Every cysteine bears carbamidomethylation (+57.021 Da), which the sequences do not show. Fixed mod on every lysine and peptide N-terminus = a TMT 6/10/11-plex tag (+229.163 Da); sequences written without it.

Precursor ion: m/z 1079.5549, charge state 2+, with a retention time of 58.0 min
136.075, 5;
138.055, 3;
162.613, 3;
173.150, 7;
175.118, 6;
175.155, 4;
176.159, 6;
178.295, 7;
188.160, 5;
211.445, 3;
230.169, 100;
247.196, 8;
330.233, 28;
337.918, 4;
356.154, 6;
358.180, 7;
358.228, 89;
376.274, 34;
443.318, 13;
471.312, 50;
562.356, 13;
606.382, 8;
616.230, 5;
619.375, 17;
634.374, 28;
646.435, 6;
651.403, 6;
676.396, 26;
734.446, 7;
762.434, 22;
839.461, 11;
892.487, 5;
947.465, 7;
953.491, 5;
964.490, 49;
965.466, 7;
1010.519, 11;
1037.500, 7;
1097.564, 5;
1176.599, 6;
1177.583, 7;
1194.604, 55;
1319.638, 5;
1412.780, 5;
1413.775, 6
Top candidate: QLYQSDPSGNYGGWK (0.99)
PTMs: only the fixed ones; Monoisotopic mass: 2157.0897 Da; Mass error: +2.6 ppm; Intensity explained: 83%; Cleavages seen: 12 of 14; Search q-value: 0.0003; Observed mass: 2157.095 Da; Termini: one end was not made by the enzyme; Residues whose order the peaks leave open: S5-D6, G9-N10
Fragment ions: whole tag = 230.169, b(1) = 358.228, y(9) = 1194.604, b(2) = 471.312, b(6) = 964.490, y(1) = 376.274, a(1) = 330.233, b(3) = 634.374, y(4) = 676.396, b(4) = 762.434, y(3) = 619.375, y(2) = 562.356, a(2) = 443.318, y(7) = 1010.519, y(5) = 839.461, a(3) = 606.382, y(9)-NH3 = 1177.583, b(6)-NH3 = 947.465, int(PSGN) = 356.154, y(9)-H2O = 1176.599, y(8) = 1097.564, b(10) = 1319.638, imm(Y) = 136.075

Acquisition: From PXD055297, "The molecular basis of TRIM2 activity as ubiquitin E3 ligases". The study's record names Homo sapiens and Mus musculus. The protein sample was treated with trypsin for digestion. Fragmentation technique: HCD.